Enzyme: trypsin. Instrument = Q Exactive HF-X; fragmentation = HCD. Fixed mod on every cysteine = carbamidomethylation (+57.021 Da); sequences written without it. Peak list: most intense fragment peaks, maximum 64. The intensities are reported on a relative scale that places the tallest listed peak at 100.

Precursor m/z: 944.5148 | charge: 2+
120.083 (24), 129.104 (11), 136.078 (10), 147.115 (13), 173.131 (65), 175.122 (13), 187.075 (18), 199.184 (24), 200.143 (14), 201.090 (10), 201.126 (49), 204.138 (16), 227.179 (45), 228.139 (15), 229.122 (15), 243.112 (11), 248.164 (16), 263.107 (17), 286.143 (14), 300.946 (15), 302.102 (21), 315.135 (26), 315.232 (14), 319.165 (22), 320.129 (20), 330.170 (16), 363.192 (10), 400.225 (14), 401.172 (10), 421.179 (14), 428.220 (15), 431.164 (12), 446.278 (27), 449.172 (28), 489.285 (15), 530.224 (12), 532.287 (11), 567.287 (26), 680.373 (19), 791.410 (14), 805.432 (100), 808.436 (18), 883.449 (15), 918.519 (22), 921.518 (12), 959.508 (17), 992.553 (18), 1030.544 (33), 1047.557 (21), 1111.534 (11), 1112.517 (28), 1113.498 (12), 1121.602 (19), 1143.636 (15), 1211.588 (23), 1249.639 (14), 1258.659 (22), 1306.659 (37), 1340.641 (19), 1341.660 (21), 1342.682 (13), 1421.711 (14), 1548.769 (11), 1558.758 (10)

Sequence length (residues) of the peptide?
Length: 16 residues.

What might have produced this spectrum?
ILINQGW[+15.9949]ELPFDGTIR, probability 90%

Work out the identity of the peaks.
120.083 = imm(F), 175.122 = y_1, 199.184 = a_2, 227.179 = b_2, 320.129 = int(FDG), 421.179 = int(FDGT), 446.278 = y_4, 805.432 = y_7, 918.519 = y_8, 1030.544 = y_9-NH3, 1047.557 = y_9, 1249.639 = y_10, 1306.659 = y_11, 1548.769 = y_13

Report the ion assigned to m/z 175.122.
mz=175.122; ion=y_1; description=the last residue (R), charge 1+